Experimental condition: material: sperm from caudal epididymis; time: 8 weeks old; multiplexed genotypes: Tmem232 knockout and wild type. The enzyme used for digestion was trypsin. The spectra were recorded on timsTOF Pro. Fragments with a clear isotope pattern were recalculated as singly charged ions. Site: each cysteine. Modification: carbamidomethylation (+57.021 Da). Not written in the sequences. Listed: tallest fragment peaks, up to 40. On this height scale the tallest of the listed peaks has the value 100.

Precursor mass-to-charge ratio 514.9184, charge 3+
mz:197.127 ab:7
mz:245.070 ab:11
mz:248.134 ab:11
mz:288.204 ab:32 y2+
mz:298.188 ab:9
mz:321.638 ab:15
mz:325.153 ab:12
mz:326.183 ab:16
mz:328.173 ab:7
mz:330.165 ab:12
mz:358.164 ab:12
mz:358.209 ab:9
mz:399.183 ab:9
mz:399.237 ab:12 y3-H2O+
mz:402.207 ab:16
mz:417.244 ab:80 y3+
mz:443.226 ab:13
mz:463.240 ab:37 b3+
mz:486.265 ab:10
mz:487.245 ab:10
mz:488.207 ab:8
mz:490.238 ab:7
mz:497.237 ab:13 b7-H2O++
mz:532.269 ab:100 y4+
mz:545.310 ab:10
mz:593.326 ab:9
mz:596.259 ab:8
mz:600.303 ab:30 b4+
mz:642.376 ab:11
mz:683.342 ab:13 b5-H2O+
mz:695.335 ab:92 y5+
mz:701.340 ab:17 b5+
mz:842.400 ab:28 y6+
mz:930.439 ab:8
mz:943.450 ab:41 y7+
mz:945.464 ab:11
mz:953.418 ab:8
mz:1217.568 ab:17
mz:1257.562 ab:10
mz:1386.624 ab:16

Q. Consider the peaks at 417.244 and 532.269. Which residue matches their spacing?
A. That is a gap of 115.025, so it matches asparagine (N) with deamidation (residue mass 115.027).

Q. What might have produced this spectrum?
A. IWYHTFYN[Deamidated]ELR
Probability correct: 0.99